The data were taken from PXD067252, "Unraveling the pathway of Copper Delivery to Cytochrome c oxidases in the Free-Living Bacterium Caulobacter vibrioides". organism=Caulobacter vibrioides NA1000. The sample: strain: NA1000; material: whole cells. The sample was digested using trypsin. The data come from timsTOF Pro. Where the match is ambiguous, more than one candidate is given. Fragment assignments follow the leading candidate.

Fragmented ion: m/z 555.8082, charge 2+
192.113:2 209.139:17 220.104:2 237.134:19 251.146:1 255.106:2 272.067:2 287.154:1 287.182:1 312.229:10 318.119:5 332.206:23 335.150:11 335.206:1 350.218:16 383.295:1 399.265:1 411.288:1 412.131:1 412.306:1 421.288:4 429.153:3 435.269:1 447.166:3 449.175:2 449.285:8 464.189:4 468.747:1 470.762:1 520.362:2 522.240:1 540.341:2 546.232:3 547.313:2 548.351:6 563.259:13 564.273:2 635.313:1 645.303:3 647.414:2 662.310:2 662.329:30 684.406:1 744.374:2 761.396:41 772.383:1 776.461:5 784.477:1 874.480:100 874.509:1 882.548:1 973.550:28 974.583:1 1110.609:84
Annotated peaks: a2 = 209.139 | b2 = 237.134 | internal VIV = 312.229 | y2-NH3 = 318.119 | b3-H2O = 332.206 | y2 = 335.150 | b3 = 350.218 | y3-NH3 = 447.166 | b4 = 449.285 | y3 = 464.189 | b8²⁺ = 468.747 | a5 = 520.362 | y4-NH3 = 546.232 | b5 = 548.351 | y4 = 563.259 | y5-NH3 = 645.303 | b6 = 647.414 | y5 = 662.329 | y6-NH3 = 744.374 | y6 = 761.396 | b7 = 776.461 | y7 = 874.480 | y8 = 973.550 | precursor = 1110.609
Sequence: HVIVVVEC(cam)R (99%)
Precursor error: +0.3 ppm
Matched intensity: 90%
Backbone bonds with an ion: 8 of 8
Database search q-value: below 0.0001
Protein: Chemotaxis protein cheW (CCNA_00803, A0A0H3C4M8)
Protein positions: 79-87
Taxon: Caulobacter vibrioides
Order not shown by the fragments: none